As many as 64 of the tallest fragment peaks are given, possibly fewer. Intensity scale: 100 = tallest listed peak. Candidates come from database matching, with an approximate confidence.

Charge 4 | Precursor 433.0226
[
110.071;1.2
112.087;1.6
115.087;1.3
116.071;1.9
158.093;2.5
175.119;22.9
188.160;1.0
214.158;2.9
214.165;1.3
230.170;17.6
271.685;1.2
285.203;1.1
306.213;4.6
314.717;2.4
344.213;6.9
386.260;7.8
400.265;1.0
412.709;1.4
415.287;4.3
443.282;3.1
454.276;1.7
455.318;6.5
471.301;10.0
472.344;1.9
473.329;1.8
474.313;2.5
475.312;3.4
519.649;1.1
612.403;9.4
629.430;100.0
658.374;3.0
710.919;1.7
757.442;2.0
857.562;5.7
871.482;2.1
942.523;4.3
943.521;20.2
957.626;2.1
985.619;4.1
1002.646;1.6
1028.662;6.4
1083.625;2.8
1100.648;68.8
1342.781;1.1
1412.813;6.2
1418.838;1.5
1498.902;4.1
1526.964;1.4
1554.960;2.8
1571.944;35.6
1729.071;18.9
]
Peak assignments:
m/z 175.119: y1
m/z 629.430: y3
m/z 344.213: b1
m/z 443.282: b2
m/z 857.562: b4
m/z 985.619: b5
m/z 1100.648: b6
m/z 1554.960: b8
m/z 158.093: y1-NH3
m/z 612.403: y3-NH3
m/z 1083.625: b6-NH3
m/z 415.287: a2
m/z 957.626: a5
m/z 1526.964: a8
m/z 1729.071: precursor
m/z 455.318: internal PK[TMT6plex]
m/z 658.374: internal GK[TMT6plex]QD
m/z 112.087: Imm-R-NH3
m/z 230.170: whole tag
Top hit: [TMT6plex]-NVGK[TMT6plex]QDPK[TMT6plex]R
Confidence: 99%
Modified residues: a TMT 6/10/11-plex tag on the N-terminus, a TMT 6/10/11-plex tag on K4 and a TMT 6/10/11-plex tag on K8
Protein's organism: Homo sapiens
Measured neutral mass: 1728.061 Da

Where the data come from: Organism of origin: Homo sapiens. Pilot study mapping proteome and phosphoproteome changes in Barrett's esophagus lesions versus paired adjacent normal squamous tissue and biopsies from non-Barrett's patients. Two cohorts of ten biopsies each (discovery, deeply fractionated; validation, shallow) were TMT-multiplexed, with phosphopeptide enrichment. Recorded for this sample: material: esophageal biopsy; multiplexed: Barrett's esophagus, paired adjacent normal and non-Barrett's control biopsies. Proteolytic enzyme: trypsin. Measurements were performed with Q Exactive HF-X as the instrument. Processing: isotope clusters collapsed and converted to charge 1; other peaks left as measured.